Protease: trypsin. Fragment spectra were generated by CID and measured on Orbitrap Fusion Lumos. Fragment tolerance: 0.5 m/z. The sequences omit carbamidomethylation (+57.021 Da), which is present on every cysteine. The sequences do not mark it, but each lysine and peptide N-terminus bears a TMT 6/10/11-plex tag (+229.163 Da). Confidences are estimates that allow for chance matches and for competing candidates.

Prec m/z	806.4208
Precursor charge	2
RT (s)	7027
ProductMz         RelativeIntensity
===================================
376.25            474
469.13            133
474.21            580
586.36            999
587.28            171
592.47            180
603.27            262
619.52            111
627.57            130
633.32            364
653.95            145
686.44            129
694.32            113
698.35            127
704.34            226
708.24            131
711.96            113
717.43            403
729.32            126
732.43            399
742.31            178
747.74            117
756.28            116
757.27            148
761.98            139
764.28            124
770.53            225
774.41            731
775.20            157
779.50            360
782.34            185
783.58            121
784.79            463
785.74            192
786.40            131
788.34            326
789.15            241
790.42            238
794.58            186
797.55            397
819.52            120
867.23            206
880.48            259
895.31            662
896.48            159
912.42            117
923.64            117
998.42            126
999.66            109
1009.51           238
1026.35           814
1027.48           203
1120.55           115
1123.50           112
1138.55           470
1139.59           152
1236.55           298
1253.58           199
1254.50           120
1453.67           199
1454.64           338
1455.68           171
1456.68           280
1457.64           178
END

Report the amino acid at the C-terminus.
The residue is lysine (K).

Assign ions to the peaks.
m/z 586.36: y3
m/z 1026.35: b6
m/z 895.31: b5
m/z 474.21: b2
m/z 376.25: y1
m/z 1138.55: y7
m/z 717.43: y4
m/z 732.43: b4
m/z 797.55: precursor-H2O^2+
m/z 1236.55: b8
m/z 603.27: b3
m/z 880.48: y5
m/z 1009.51: y6
m/z 704.34: a4
m/z 1027.48: b6 13C
m/z 1253.58: y8
m/z 587.28: y3 13C
m/z 896.48: b5 13C
m/z 1139.59: y7 13C
m/z 627.57: y8^2+
m/z 998.42: a6
m/z 1254.50: y8 13C
m/z 1120.55: y7-H2O
m/z 1123.50: b7

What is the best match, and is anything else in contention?
* EDEEYMPIK 0.99